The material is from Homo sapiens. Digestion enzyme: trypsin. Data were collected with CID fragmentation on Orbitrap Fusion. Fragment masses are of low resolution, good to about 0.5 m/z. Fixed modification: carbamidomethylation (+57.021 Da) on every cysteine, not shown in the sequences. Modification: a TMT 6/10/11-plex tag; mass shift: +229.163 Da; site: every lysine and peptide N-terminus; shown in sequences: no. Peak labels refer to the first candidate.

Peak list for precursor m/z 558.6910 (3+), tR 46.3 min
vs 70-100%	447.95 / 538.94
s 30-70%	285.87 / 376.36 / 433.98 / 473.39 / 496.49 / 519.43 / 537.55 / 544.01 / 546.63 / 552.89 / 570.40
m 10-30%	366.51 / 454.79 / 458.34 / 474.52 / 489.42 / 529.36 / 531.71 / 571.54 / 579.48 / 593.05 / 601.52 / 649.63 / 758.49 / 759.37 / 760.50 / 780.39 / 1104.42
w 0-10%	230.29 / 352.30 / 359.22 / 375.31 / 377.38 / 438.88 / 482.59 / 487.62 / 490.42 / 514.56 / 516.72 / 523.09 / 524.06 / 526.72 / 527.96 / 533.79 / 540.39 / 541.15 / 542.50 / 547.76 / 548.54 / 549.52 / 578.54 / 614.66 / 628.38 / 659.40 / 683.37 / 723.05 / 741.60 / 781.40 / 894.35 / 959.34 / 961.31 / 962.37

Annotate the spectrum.
y1 = 376.36, y2 = 473.39, y3 = 570.40, y3++ = 285.87, y4 = 683.37, y5 = 780.39, b3++ = 366.51, b4 = 894.35, b4++ = 447.95, b5++ = 496.49, b7++ = 601.52, y1-NH3 = 359.22, b4-H2O++ = 438.88, b6-H2O++ or y8++ = 544.01, y1 M+1 = 377.38, y2 M+1 = 474.52, y3 M+1 = 571.54, y5 M+1 = 781.40

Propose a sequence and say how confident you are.
KGSYPLPPK
ID confidence: 99%
Also possible: none

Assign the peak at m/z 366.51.
At m/z 366.51 the ion is b3++, which denotes the first 3 residues (KGS), charge 2+.

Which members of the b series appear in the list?
b3, b4, b5 and b7.

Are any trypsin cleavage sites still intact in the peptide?
Cleavage was missed after K1, for a total of 1.

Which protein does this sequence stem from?
Galactocerebrosidase (GALC, P54803), residues 474 to 482.